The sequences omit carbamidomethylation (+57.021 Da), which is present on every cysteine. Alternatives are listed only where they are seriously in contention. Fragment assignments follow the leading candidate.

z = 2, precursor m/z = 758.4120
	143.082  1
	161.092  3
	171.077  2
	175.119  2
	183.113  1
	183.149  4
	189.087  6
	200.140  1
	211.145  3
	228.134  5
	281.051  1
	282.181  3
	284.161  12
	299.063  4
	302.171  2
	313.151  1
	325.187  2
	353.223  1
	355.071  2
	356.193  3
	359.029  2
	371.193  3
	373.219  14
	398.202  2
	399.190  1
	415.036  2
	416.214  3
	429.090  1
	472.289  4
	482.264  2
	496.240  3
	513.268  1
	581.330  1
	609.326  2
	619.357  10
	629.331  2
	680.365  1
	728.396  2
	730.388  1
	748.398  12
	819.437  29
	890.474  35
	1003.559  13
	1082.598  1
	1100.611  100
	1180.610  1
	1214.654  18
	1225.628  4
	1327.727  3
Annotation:
ion	m/z
y10+	1100.611
y8+	890.474
y7+	819.437
y11+	1214.654
y3+	373.219
y9+	1003.559
b3-H2O+	284.161
y6+	748.398
y5+	619.357
b2+	189.087
internal-LN	228.134
internal-PL-CO	183.149
y4+	472.289
internal-PL	211.145
b4+	416.214
y12+	1327.727
a2+	161.092
internal-PLA	282.181
y3-NH3+	356.193
b5-NH3+	496.240
b3+	302.171
internal-PLAAEF	629.331
b6-NH3+	609.326
internal-LNP	325.187
b2-H2O+	171.077
b4-H2O+	398.202
internal-PLAAE	482.264
y1+	175.119
internal-LN-CO	200.140
internal-AA	143.082
y10-H2O+	1082.598
b5+	513.268
b7-NH3+	680.365
y6-H2O+	730.388
b4-NH3+	399.190
Hits:
  STLNPLAAEFVPTR [confident, 99%]
Modifications: none
Theoretical neutral mass: 1514.8093 Da
Intensity explained: 92%
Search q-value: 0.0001
Precursor neutral mass: 1514.809 Da

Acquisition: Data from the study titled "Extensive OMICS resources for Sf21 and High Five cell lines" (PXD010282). The study covers Spodoptera frugiperda and Trichoplusia ni. Proteins were proteolysed with trypsin. Fragment m/z values are singly charged equivalents where a charge could be assigned, and as recorded otherwise.